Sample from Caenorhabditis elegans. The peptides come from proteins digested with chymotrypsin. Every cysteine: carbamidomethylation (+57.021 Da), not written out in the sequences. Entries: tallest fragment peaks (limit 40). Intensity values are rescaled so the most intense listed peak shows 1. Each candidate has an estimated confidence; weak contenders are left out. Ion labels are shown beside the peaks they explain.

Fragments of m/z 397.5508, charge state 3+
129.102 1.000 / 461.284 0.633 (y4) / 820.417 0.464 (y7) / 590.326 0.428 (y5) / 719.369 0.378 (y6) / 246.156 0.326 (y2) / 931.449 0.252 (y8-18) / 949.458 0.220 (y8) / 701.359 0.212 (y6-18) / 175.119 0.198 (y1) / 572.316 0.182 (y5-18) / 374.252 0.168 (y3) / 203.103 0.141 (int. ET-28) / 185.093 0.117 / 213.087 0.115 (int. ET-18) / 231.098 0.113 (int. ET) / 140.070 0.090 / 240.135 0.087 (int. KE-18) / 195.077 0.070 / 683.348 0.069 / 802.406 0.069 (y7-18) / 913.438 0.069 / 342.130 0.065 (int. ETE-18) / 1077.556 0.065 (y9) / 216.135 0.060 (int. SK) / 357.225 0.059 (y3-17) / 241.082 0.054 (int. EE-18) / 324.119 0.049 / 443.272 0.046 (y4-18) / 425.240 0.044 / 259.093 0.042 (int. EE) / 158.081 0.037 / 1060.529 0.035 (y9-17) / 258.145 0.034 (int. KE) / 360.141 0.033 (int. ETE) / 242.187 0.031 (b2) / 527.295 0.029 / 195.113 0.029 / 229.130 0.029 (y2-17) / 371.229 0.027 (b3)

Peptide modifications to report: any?
No, none to report.

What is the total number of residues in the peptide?
10 residues long.

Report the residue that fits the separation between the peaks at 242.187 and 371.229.
The residue mass of glutamate (E) is 129.043, which matches the gap of 129.042.

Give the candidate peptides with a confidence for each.
LKETEESKAR (very strong)

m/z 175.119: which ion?
m/z 175.119 = y1; the last residue (R), charge 1+.

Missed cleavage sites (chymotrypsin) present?
The enzyme failed to cut after L1, giving a count of 1.

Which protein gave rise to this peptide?
ATP synthase F(0) complex subunit B2, mitochondrial (asb-2, Q19126), residues 254 to 263.

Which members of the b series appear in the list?
b2 and b3.